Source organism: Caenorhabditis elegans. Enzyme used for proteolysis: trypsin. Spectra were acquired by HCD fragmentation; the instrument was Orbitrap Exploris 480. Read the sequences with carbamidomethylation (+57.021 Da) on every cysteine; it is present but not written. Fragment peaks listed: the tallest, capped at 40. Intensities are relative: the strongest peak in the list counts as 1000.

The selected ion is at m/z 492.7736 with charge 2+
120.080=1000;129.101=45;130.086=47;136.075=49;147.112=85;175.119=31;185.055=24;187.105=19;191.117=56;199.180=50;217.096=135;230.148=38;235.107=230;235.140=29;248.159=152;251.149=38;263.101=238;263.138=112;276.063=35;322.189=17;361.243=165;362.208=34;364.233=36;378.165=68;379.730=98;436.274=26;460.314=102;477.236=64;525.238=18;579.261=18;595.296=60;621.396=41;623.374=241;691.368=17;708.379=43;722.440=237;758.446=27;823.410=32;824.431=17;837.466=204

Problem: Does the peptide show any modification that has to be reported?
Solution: None.

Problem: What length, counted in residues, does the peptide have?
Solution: Its length is 8 residues.

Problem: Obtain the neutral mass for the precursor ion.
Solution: Subtract 1.00728 from the m/z and multiply the result by 2: 983.533 Da.

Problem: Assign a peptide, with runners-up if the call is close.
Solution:
1) FDVYVLTK | 0.99

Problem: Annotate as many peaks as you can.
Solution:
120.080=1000 imm. F;129.101=45 y(1)-H2O;130.086=47 y(1)-NH3;136.075=49 imm. Y;147.112=85 y(1);175.119=31 ?;185.055=24 ?;187.105=19 ?;191.117=56 ?;199.180=50 ?;217.096=135 ?;230.148=38 y(2)-H2O;235.107=230 a(2);235.140=29 ?;248.159=152 y(2);251.149=38 ?;263.101=238 b(2);263.138=112 int(VY);276.063=35 ?;322.189=17 ?;361.243=165 y(3);362.208=34 int(VYV);364.233=36 ?;378.165=68 int(DVY);379.730=98 ?;436.274=26 ?;460.314=102 y(4);477.236=64 int(DVYV);525.238=18 b(4);579.261=18 ?;595.296=60 ?;621.396=41 ?;623.374=241 y(5);691.368=17 ?;708.379=43 ?;722.440=237 y(6);758.446=27 ?;823.410=32 ?;824.431=17 ?;837.466=204 y(7)

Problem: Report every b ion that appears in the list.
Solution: b2 and b4.

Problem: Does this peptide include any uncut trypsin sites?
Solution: None were missed.